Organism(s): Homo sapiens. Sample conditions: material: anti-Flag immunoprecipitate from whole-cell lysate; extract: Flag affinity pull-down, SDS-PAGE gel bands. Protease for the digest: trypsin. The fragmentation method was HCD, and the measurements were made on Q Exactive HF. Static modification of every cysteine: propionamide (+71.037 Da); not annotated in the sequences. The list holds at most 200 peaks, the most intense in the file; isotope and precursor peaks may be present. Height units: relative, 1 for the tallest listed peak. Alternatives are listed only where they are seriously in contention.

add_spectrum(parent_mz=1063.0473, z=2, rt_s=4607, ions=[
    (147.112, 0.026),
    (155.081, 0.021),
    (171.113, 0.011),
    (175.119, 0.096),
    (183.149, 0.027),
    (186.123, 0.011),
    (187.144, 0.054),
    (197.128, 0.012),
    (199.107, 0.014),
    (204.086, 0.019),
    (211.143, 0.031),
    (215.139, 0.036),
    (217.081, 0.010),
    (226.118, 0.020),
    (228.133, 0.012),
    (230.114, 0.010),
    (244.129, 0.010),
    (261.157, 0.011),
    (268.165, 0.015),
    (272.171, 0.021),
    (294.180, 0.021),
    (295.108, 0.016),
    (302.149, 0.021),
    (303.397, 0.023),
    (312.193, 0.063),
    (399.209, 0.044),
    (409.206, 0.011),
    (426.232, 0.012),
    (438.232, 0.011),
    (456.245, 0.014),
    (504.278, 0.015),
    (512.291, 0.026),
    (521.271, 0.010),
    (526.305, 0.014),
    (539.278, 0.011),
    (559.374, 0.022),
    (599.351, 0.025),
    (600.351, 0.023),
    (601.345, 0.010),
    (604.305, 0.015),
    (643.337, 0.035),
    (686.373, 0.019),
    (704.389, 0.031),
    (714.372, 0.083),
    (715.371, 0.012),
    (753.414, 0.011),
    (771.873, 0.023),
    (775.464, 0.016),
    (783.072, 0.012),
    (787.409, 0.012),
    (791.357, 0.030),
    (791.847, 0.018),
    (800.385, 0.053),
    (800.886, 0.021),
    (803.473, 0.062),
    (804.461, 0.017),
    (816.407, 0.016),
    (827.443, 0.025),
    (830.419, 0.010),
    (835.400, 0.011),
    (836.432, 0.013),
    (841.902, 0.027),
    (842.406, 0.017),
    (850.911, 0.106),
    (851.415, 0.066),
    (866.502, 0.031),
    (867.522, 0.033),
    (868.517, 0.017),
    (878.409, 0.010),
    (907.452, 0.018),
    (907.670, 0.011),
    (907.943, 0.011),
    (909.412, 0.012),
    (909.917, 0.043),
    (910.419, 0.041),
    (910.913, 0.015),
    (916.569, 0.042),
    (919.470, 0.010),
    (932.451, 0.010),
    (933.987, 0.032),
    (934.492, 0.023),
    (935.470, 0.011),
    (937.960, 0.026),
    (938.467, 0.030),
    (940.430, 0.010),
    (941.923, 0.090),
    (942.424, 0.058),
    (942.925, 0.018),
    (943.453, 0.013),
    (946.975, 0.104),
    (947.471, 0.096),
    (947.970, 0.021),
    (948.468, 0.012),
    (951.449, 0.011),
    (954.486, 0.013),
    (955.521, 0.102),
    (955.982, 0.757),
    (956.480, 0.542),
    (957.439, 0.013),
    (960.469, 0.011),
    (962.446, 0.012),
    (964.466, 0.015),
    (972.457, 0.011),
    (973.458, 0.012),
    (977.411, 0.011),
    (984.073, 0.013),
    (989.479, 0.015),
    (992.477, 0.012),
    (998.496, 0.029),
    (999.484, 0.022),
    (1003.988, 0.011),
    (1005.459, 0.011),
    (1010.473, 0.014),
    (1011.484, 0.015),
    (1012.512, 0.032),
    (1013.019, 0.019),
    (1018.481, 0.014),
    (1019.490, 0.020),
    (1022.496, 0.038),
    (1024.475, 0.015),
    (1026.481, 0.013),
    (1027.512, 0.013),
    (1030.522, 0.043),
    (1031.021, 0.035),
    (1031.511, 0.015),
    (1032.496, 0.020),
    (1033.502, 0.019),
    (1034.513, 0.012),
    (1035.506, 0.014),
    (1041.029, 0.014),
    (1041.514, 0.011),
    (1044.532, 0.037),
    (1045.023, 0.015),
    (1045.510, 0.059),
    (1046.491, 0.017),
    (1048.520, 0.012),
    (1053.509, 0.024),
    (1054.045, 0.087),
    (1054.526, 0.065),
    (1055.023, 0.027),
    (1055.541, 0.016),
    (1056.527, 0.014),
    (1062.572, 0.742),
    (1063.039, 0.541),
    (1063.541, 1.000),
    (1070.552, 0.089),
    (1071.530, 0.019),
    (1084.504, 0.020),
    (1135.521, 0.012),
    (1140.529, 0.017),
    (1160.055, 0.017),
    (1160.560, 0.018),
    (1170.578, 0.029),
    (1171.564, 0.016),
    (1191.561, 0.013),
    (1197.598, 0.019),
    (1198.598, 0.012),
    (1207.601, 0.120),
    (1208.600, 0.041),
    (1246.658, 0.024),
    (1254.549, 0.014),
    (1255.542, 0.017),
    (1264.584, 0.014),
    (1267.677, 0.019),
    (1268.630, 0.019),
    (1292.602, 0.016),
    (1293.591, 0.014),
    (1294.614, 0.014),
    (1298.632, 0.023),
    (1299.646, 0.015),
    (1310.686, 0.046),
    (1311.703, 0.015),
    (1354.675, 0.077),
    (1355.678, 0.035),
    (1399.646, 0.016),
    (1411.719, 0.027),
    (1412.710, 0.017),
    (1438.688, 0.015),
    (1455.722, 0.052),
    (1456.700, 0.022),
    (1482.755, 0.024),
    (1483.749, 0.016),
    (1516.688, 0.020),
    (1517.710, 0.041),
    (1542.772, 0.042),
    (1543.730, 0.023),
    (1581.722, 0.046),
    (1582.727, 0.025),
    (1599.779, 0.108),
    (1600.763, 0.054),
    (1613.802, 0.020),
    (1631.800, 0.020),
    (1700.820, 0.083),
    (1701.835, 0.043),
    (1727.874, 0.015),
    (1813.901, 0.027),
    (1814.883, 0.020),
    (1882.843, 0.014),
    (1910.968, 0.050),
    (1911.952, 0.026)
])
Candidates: {"TLPLTGSTFHDQIAMLSHR": "99%"}
PTMs: none
Formula: C93H149N27O28S
Theoretical neutral mass: 2124.0786 Da
Precursor error: +0.7 ppm
Intensity explained: 43%
Bond coverage: 18 of 18
From protein: Double-stranded RNA-specific adenosine deaminase (ADAR, P55265)
Protein positions: 832-850
Neutral mass: 2124.080 Da
Order taken from the database: none
Peak annotations: y1+ = 175.119 | internal LP-CO = 183.149 | a2+ = 187.144 | b2-H2O+ = 197.128 | internal LP = 211.143 | b2+ = 215.139 | b3-H2O+ = 294.180 | b3+ = 312.193 | y3+ = 399.209 | internal PLTGS = 456.245 | y4+ = 512.291 | y10++ = 604.305 | y5+ = 643.337 | y6+ = 714.372 | y6+ iso1 = 715.371 | b8-H2O+ = 753.414 | y13++ = 771.873 | y14++ = 800.385 | y14++ iso1 = 800.886 | y7+ = 827.443 | y15-H2O++ = 841.902 | y15-H2O++ iso1 = 842.406 | y15++ = 850.911 | y15++ iso1 = 851.415 | b17++ = 907.452 | y17-H2O++ = 946.975 | y17-H2O++ iso1 = 947.471 | y17-H2O++ iso2 = 947.970 | y17-H2O++ iso3 = 948.468 | y8+ = 955.521 | y17++ = 955.982 | y17++ iso1 = 956.480 | y18++ = 1012.512 | y18++ iso1 = 1013.019 | y9-NH3+ = 1053.509 | prec-H2O++ = 1054.045 | prec-NH3++ = 1054.526 | prec-NH3++ iso1 = 1055.023 | y9+ = 1070.552 | b11+ = 1170.578 | y10+ = 1207.601 | y10+ iso1 = 1208.600 | b12+ = 1298.632 | b12+ iso1 = 1299.646 | y11+ = 1354.675 | y11+ iso1 = 1355.678 | b13+ = 1411.719 | y12-NH3+ = 1438.688 | y12+ = 1455.722 | b14+ = 1482.755 | b14+ iso1 = 1483.749 | y13+ = 1542.772 | y14+ = 1599.779 | b15+ = 1613.802 | y15+ = 1700.820 | y15+ iso1 = 1701.835 | b17+ = 1813.901 | y17+ = 1910.968